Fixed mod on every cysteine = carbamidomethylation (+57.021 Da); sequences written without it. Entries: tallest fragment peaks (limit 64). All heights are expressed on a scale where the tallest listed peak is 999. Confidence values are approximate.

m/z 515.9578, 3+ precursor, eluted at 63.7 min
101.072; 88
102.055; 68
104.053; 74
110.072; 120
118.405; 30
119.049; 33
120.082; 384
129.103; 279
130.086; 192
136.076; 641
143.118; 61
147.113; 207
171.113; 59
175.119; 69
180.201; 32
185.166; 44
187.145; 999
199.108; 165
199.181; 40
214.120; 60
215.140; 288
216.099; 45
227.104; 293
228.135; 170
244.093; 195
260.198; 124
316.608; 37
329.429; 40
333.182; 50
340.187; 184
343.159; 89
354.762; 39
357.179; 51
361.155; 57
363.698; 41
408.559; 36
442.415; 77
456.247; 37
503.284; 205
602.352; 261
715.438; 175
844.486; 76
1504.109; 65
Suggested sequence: TLIGGYPELVNELK
Confidence: secure, 99%
Also possible: n/a
Modified residues: none; Measured neutral mass: 1544.852 Da
Marked peaks:
187.15  a2
136.08  immonium Y
227.10  PE internal
215.14  b2
129.10  y1-H2O
602.35  y5
147.11  y1
503.28  y4
244.09  NE internal
130.09  y1-NH3
340.19  PEL internal
715.44  y6
228.14  IGG internal
199.11  PE-CO internal
260.20  y2
343.16  VNE internal
844.49  y7
102.06  immonium E
143.12  IG-CO internal
214.12  VN internal
171.11  IG internal
357.18  NEL internal
216.10  NE-CO internal
456.25  ELVN internal

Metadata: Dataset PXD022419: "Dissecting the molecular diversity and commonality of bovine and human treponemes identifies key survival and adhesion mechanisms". Recorded for this sample: material: cell pellet. The proteins had been digested by trypsin. Which instrument? Q Exactive.